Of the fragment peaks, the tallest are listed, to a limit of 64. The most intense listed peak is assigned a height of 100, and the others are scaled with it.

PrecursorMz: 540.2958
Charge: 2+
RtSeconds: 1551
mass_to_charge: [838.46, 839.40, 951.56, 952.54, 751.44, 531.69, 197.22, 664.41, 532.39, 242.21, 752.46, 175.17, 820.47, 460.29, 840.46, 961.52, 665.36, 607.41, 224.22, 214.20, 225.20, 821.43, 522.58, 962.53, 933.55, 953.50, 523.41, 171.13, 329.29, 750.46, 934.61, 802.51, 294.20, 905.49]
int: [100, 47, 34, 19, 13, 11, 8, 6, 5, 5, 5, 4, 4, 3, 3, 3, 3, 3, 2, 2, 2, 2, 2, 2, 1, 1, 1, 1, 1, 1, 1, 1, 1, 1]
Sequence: KISSGFGVER
How sure: high, 99%
Modified residues: none
Molecular formula: C47H78N14O15
Monoisotopic mass: 1078.5771 Da
Mass error: -0.1 ppm
Precursor neutral mass: 1078.577 Da
Residues the ladder does not order: G7-E9
Explained peaks: 838.46 y8 | 839.40 y8 M+1 | 951.56 y9 | 952.54 y9 M+1 | 751.44 y7 | 531.69 p-H2O^2 | 664.41 y6 | 242.21 b2 | 752.46 y7 M+1 | 175.17 y1 | 820.47 y8-H2O | 460.29 y4 | 665.36 y6 M+1 | 607.41 y5 | 224.22 b2-H2O | 214.20 a2 | 933.55 y9-H2O | 329.29 b3 | 905.49 b9

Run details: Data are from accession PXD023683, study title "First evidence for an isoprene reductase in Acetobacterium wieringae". An anaerobic enrichment culture dominated by Acetobacterium wieringae (with a minor Comamonas sp.) was grown on H2/bicarbonate with or without isoprene to find proteins involved in isoprene reduction to methylbutene. Label-free comparative metaproteomics of replicate cultures from both conditions was combined with metagenome-assembled genomes. Protease: trypsin. Fragmentation was carried out by HCD, with Orbitrap Fusion Lumos as the instrument. Low-resolution MS/MS; allow 0.5 m/z on fragment masses.